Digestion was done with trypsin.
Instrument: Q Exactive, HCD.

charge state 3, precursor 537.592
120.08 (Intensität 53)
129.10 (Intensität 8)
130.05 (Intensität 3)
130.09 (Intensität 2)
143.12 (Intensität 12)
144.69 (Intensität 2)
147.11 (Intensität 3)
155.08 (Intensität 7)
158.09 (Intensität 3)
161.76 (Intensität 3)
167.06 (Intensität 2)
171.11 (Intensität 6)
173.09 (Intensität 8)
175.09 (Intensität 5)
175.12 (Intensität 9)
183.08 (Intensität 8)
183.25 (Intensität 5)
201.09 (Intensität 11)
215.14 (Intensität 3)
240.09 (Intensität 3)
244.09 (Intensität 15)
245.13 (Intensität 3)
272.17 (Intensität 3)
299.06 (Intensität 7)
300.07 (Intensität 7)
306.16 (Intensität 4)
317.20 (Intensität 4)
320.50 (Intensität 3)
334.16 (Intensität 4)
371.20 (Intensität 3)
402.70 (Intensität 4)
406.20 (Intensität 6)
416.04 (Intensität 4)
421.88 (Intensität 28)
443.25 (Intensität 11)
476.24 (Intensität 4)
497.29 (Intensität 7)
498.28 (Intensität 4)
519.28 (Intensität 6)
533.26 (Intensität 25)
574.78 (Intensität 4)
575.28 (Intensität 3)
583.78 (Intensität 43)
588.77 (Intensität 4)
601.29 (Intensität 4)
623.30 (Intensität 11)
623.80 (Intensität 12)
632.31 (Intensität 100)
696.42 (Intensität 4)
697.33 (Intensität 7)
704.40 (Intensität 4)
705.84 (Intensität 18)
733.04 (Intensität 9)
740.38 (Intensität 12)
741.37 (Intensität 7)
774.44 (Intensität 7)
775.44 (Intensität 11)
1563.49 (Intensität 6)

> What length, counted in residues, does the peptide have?
Residues: 14.

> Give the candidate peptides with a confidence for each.
EAFPTNFRDSEAAR - confident, 99%

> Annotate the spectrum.
imm. F: 120.08
y1-NH3: 158.09
a2: 173.09
y1: 175.12
b2-H2O: 183.08
b2: 201.09
int. FP: 245.13
y3: 317.20
y7++: 402.70
y11+++: 421.88
y8++: 476.24
y5: 533.26
y10-H2O++: 574.78
y10-NH3++: 575.28
y10++: 583.78
y11-H2O++: 623.30
y11-NH3++: 623.80
y11++: 632.31
y12-NH3++: 697.33
y12++: 705.84
y13++: 741.37